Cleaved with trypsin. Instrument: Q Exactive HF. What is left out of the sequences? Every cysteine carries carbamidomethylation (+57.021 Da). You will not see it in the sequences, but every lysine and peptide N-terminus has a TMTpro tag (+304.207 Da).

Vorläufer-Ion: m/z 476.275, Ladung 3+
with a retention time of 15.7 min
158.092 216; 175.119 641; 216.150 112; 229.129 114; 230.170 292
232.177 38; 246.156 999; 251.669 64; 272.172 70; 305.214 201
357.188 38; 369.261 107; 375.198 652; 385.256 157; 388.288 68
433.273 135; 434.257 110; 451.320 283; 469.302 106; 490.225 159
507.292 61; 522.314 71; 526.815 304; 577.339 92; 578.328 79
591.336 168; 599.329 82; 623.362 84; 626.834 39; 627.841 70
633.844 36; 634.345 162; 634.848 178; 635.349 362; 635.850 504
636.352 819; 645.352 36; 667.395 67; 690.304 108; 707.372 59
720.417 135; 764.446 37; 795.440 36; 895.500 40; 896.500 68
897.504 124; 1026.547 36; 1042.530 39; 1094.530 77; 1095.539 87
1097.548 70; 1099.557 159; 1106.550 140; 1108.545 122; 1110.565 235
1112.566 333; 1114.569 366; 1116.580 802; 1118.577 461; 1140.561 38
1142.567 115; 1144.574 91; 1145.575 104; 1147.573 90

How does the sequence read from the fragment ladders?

The precursor ion (m/z 476.275, charge 3+) has a neutral mass of 1425.803 Da.

y ions: C-terminus first, starting mass water plus a proton (19.018):
y1 175.119: +156.101 = R
y2 246.156: +71.037 = A
y3 375.198: +129.042 = E
y4 490.225: +115.027 = D
y6 690.304: +200.079 = perhaps A + E (order unknown)
Mass difference, last y ion to MH+: 736.51 = K(+304.21) with the terminal +304.21

Putting the steps together: K[200.079 Da]DEAR. This is not a full sequence.

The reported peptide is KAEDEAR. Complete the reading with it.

AE weighs 200.080, for the gap of 200.079.
Total: 1425.807 Da calculated, 1425.803 Da from the precursor.

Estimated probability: 99%
Peaks accounted for: 158.092 y1-17, 175.119 y1, 229.129 y2-17, 246.156 y2, 305.214 cleaved tag, 357.188 y3-18, 369.261 b1(2+), 375.198 y3, 469.302 b3(2+), 490.225 y4, 526.815 b4(2+), 591.336 b5(2+), 690.304 y6